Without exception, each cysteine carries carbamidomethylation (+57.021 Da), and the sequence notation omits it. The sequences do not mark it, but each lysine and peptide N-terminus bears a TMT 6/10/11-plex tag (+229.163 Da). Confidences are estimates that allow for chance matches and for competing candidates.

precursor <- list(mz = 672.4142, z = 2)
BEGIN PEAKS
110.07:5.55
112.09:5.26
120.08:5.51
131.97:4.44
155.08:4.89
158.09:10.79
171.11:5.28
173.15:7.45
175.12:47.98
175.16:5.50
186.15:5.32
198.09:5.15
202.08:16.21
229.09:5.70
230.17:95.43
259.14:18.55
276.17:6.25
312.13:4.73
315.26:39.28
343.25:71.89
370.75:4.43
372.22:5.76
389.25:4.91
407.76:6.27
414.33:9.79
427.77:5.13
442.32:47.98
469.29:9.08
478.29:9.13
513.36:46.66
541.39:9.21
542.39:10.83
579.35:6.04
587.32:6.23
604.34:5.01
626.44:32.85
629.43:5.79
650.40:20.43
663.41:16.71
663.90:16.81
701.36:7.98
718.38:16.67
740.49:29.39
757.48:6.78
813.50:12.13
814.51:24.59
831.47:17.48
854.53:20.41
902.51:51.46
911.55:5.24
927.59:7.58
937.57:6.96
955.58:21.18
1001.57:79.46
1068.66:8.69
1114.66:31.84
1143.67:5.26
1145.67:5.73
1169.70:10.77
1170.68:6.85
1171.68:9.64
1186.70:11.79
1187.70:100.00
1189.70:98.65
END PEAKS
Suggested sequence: LVAINNTLTR, secure
Intensity explained: 61%
Cleavages seen: 9 of 9
From protein: T9SS type A sorting domain-containing protein (EU348_02115, A0A411DI31)
Observed mass: 1342.814 Da
Specificity: one end was not made by the enzyme
Peak annotations:
tag ion 230.17
y9 1001.57
b1 343.25
y8 902.51
y1 175.12
b2 442.32
b3 513.36
a1 315.26
b4 626.44
b5 740.49
b7 955.58
b6 854.53
y2-NH3 259.14
y7 831.47
precursor-NH3 2+ 663.90
precursor-H2O 2+ 663.41
y6 718.38
y1-NH3 158.09
a2 414.33
b8 1068.66
y6-NH3 701.36
a7 927.59
b7-H2O 937.57
y2 276.17
y5-NH3 587.32
y3-NH3 372.22
internal NN 229.09
internal VA 171.11
imm R-NH3 112.09
y5 604.34
y3 389.25

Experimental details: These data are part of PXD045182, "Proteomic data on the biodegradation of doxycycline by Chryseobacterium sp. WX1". This sample is of Chryseobacterium sp. P567 origin. Sample conditions: strain: WX1; material: cells; time: 24 h; medium: doxycycline degradation medium. Protease for the digest: trypsin. Data were collected with HCD fragmentation on Orbitrap Exploris 480.